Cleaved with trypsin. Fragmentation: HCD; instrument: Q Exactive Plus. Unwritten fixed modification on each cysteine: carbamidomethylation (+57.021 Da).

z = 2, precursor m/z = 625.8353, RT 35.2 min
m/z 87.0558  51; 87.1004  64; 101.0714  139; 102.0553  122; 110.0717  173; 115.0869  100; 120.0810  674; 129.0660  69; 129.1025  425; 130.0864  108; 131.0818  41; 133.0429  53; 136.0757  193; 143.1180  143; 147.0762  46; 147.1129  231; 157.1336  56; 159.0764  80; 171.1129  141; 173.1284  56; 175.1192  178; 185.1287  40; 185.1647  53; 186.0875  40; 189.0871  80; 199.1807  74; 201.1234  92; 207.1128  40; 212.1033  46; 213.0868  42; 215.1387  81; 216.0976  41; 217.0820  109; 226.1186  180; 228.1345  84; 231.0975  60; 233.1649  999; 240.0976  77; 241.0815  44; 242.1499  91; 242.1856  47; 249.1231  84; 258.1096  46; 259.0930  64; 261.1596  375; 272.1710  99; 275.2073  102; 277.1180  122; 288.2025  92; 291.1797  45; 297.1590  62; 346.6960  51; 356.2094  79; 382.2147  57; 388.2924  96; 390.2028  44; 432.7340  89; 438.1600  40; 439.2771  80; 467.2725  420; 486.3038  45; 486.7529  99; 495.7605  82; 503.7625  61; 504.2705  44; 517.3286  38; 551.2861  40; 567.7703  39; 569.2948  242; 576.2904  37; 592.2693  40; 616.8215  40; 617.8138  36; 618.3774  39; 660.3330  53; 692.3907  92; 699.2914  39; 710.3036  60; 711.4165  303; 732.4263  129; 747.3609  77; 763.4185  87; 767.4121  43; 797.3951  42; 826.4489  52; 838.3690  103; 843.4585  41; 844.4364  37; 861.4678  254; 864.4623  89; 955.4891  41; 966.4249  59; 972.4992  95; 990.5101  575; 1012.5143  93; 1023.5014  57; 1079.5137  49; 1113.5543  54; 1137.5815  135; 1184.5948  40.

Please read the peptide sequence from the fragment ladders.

The precursor has m/z 625.8353 and charge 2+, which gives a neutral mass of 1249.656 Da.

y series (read from the C-terminus; start 19.018, water plus a proton):
y1 147.1129: +128.0951 = K
y2 275.2073: +128.0944 = K
y3 388.2924: +113.0851 = L/I
y5 618.3774: +230.0850 = a mass that would fit E + T
y6 732.4263: +114.0489 = N
y7 861.4678: +129.0415 = E
y8 990.5101: +129.0423 = E
y9 1137.5815: +147.0714 = F
Taking the last y ion from MH+ leaves 113.08 = L/I

Start at 1.007 (a proton) and follow the b series from the N-terminus:
b2 261.1596: +260.1523 = a mass that would fit F + L/I
b3 390.2028: +129.0432 = E

Sequence with mass gaps: LFEEN{230.0850}LKK. Leu and Ile weigh the same, so both are written L.

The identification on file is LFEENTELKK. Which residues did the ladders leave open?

TE weighs 230.090, for the gap of 230.0850.
Whole peptide: calculated 1249.655 Da, measured 1249.656.

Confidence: 0.99
Peak annotations: 87.0558 is Imm-N | 102.0553 is Imm-E | 120.0810 is Imm-F | 129.1025 is y1-H2O | 130.0864 is y1-NH3 | 147.1129 is y1 | 213.0868 is internal TE-H2O | 216.0976 is internal NT | 231.0975 is internal TE | 233.1649 is a2 | 241.0815 is internal EE-H2O | 242.1856 is internal LK | 249.1231 is internal FE-CO | 259.0930 is internal EE | 261.1596 is b2 | 275.2073 is y2 | 277.1180 is internal FE | 388.2924 is y3 | 390.2028 is b3 | 486.7529 is y8-H2O^2 | 495.7605 is y8^2 | 569.2948 is y9^2 | 618.3774 is y5 | 732.4263 is y6 | 843.4585 is y7-H2O | 844.4364 is y7-NH3 | 861.4678 is y7 | 972.4992 is y8-H2O | 990.5101 is y8 | 1137.5815 is y9